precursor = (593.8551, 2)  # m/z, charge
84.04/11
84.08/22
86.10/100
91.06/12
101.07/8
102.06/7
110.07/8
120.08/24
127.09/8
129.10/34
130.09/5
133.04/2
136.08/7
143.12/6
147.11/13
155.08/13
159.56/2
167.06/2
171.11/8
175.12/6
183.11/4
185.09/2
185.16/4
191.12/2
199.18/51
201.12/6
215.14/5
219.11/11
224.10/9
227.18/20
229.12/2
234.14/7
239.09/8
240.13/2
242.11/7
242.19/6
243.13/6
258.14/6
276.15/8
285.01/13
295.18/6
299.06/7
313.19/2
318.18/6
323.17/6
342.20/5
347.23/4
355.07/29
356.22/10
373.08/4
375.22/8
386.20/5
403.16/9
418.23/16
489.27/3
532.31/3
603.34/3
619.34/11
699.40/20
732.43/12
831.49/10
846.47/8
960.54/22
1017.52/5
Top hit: IIEVLSNALSK [firm]
Intensity explained: 50% | Bonds covered: 7 of 10 | Source protein: Secretogranin-1 (CHGB, P05060) | Protein positions: 37-47 | Species: Homo sapiens | Termini: one end was not made by the enzyme | Residues the ladder does not order: V4-L5, N7-A8
Marked peaks:
immonium E-H2O 84.04
immonium K-NH3 84.08
immonium L/I 86.10
immonium E 102.06
y1-H2O 129.10
y1-NH3 130.09
y1 147.11
a2 199.18
b2 227.18
y2 234.14
y5-NH3(2+) 258.14
IEV internal 342.20
y3 347.23
b3 356.22
LSNA internal 386.20
y5 532.31
y6 619.34
y8 831.49
y9 960.54

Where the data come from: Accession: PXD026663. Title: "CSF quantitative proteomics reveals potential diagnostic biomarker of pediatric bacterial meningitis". The material is from Homo sapiens. Label-free proteomics of cerebrospinal fluid from children with bacterial meningitis, viral meningitis and non-infected hospital controls. The aim is to find proteins that distinguish bacterial meningitis from the other groups as diagnostic biomarkers. Recorded for this sample: material: cerebrospinal fluid. Digestion protease: trypsin. Tandem mass spectra were obtained on Q Exactive. Fragments with a clear isotope pattern were recalculated as singly charged ions.